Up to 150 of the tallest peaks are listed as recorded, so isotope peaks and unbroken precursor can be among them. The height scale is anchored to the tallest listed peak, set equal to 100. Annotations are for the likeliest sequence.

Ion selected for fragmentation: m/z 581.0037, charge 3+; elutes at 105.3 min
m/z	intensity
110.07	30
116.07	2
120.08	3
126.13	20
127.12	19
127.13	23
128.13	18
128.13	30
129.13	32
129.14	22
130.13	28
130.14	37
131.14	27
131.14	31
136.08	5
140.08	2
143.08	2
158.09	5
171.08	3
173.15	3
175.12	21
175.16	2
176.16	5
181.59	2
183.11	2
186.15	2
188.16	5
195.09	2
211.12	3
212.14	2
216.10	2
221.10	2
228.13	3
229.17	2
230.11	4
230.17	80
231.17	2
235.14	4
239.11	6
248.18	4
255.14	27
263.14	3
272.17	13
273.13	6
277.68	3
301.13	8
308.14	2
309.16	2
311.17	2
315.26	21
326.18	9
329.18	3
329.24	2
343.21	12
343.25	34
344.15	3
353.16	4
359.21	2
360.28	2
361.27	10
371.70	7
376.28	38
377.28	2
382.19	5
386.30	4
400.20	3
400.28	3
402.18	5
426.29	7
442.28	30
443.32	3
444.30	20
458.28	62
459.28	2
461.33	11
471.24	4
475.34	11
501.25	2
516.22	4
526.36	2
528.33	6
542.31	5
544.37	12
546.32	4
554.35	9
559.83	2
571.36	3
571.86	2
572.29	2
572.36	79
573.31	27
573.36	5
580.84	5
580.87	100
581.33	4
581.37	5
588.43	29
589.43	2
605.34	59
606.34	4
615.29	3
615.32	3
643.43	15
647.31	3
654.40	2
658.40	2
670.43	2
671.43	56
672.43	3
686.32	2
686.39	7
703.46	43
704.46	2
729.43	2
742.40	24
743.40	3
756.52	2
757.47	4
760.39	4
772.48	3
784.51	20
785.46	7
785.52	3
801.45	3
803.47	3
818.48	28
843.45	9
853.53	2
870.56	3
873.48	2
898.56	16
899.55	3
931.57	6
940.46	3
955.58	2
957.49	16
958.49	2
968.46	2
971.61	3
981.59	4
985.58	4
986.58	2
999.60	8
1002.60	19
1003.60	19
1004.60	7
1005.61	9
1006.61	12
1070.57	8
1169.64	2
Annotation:
y1+ +R: 175.12
y2+ +P: 272.17
y3+ +A: 343.21
y4+ +V: 442.28
y5+ +Y: 605.34
y6+ +H: 742.40
y6++: 371.70
y7+ +T: 843.45
y8+ +N: 957.49
y9+ +L: 1070.57
y10+ +V: 1169.64
b1+ +[TMT6plex]-L: 343.25
b2+ +T: 444.30
b3+ +Q: 572.36
b4+ +V: 671.43
b5+ +L: 784.51
b6+ +N: 898.56
b7+ +T: 999.60
y1-NH3+: 158.09
y2-NH3+: 255.14
y3-NH3+: 326.18
y8-NH3+: 940.46
b2-H2O+: 426.29
b3-H2O+: 554.35
b4-NH3+: 654.40
b7-H2O+: 981.59
b8-H2O++: 559.83
a1+: 315.26
a3+: 544.37
a4+: 643.43
a5+: 756.52
a6+: 870.56
a7+: 971.61
TH-CO internal: 211.12
NT internal: 216.10
TH-H2O internal: 221.10
QV internal: 228.13
TQ internal: 230.11
YV-CO internal: 235.14
TH internal: 239.11
YV internal: 263.14
HY-CO internal: 273.13
HY internal: 301.13
TQV-H2O internal: 311.17
TQV internal: 329.18
NTH internal: 353.16
HYV internal: 400.20
THY internal: 402.18
HYVA internal: 471.24
THYV internal: 501.25
NTHY internal: 516.22
imm(H): 110.07
imm(Y): 136.08
cleaved tag: 230.17
reporter: 126.13
reporter: 127.12
reporter: 127.13
reporter: 128.13
reporter: 128.13
reporter: 129.13
reporter: 129.14
reporter: 130.13
reporter: 130.14
reporter: 131.14
reporter: 131.14
cleaved tag iso1: 231.17
b3+ iso1: 573.36
y5+ iso1: 606.34
b4+ iso1: 672.43
y6+ iso1: 743.40
b5+ iso1: 785.52
y8+ iso1: 958.49
Top hit: [TMT6plex]-LTQVLNTHYVAPR
Probability correct: 0.99
Competing matches: nothing close
PTMs: a TMT 6/10/11-plex tag on the N-terminus
Molecular formula: C76[13C]4H130N21[15N]O21
Calculated monoisotopic mass: 1739.9885 Da
Explained intensity: 63%
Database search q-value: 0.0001
Observed mass: 1739.989 Da

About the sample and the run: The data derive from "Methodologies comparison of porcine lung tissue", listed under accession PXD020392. The sample is from Sus scrofa domesticus. Sample conditions: material: lung tissue; tmt mix: control and hydrogen sulfide inhalation lung samples; fraction: fraction 4. The enzyme used for digestion was trypsin. Instrument: Orbitrap Fusion Lumos (fragmentation by HCD).